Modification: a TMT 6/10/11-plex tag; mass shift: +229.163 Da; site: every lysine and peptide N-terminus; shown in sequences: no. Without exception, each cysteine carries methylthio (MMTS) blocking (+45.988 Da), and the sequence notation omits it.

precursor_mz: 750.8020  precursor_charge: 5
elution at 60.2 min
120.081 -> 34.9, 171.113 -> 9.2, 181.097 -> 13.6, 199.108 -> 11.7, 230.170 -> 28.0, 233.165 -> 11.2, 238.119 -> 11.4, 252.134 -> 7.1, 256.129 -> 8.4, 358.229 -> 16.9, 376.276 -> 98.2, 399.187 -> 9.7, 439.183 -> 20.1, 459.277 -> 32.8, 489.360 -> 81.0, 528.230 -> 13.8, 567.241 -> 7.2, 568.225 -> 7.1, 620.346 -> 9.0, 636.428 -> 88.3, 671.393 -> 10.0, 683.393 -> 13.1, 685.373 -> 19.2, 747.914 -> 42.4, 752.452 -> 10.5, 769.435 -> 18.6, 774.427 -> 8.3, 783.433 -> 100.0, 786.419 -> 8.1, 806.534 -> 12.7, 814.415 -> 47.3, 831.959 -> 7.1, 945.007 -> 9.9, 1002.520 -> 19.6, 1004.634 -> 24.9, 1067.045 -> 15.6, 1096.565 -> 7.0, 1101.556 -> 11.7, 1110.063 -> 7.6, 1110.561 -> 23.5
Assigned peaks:
- 376.276: y1 +K
- 489.360: y2 +L
- 636.428: y3 +F
- 806.534: y5 +GI
- 1004.634: y7 +PT
- 358.229: b1 +Q
- 459.277: b2 +T
- 685.373: b4 +PE
- 814.415: b5 +E
- 683.393: b8(2+) +PPK
- 747.914: b9(2+) +E
- 783.433: b10(2+) +A
- 831.959: b11(2+) +P
- 945.007: b13(2+) +PE
- 1002.520: b14(2+) +D
- 1110.063: b16(2+) +QS
- 774.427: b10-H2O(2+)
- 1101.556: b16-NH3(2+)
- 786.419: a5
- 171.113: int. GI
- 181.097: int. TP-H2O
- 199.108: int. TP
- 238.119: int. PTG-H2O
- 256.129: int. PTG
- 399.187: int. PTAE
- 439.183: int. PPED
- 528.230: int. PTAEE
- 567.241: int. PPEDQ
- 752.452: int. PPKEA
- 120.081: imm F
- 230.170: cleaved tag
Suggested sequence: QTPEEPPKEAPPEDQSPTAEEPTGIFLK
Certainty: confident, 99%
Mods: only the fixed ones | Calculated monoisotopic mass: 3748.9656 Da | Protein: Myosin-binding protein C, fast-type (Mybpc2, Q5XKE0) | Neutral mass: 3748.974 Da

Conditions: Sample from Mus musculus. For digestion, trypsin was used. The data come from Orbitrap Fusion Lumos.